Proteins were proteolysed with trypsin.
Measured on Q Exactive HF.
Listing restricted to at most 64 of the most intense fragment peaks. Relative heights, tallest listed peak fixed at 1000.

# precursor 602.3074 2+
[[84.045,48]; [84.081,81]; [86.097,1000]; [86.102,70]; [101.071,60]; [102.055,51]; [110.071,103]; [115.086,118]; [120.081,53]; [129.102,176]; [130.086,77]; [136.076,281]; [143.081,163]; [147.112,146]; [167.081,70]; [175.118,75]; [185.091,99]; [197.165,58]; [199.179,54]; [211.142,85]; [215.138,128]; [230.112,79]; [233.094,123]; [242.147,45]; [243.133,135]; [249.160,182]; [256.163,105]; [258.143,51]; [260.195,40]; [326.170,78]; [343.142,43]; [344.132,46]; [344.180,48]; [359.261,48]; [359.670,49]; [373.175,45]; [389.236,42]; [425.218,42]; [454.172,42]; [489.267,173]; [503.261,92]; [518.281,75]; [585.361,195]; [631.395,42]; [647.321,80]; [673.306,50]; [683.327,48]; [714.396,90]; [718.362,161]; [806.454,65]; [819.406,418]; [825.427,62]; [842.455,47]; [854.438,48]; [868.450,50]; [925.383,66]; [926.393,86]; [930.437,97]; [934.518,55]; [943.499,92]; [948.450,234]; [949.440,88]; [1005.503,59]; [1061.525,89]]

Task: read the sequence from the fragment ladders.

The precursor appears at m/z 602.3074 with charge 2+; its neutral mass is 1202.600 Da.

The y series is read from the C-terminus and starts from water plus a proton (19.018):
y1 147.112: +128.094 = K
y3 389.236: +242.124 = a gap, perhaps E + L/I, or K + N
y4 518.281: +129.045 = E
y5 647.321: +129.040 = E
y6 718.362: +71.041 = A
y7 819.406: +101.044 = T
y8 948.450: +129.044 = E
y9 1061.525: +113.075 = L/I
Delta mass, final y ion to intact peptide (MH+): 142.08 = a mass that would fit A + A

b ions: N-terminus first, starting mass one proton (1.007):
b2 143.081: +142.074 = a mass that would fit A + A
b3 256.163: +113.082 = L/I

These steps get as far as [142.074 Da]LETAEE[242.124 Da]K, leaving the gaps open. Read L as L or I.

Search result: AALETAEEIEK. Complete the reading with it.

Gap 142.074 -> AA (142.074)
Gap 242.124 -> IE (242.127)
Its calculated mass is 1202.603 Da, and the precursor gives 1202.600.

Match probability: 0.99
Annotation: 84.045 = immonium E-H2O, 84.081 = immonium K-NH3, 86.097 = immonium L/I, 102.055 = immonium E, 115.086 = a2, 129.102 = y1-H2O, 130.086 = y1-NH3, 143.081 = b2, 147.112 = y1, 215.138 = int LE-CO, 243.133 = int LE, 256.163 = b3, 258.143 = y2-H2O, 326.170 = int LET-H2O, 344.180 = int LET, 389.236 = y3, 518.281 = y4, 647.321 = y5, 718.362 = y6, 819.406 = y7, 930.437 = y8-H2O, 948.450 = y8, 1061.525 = y9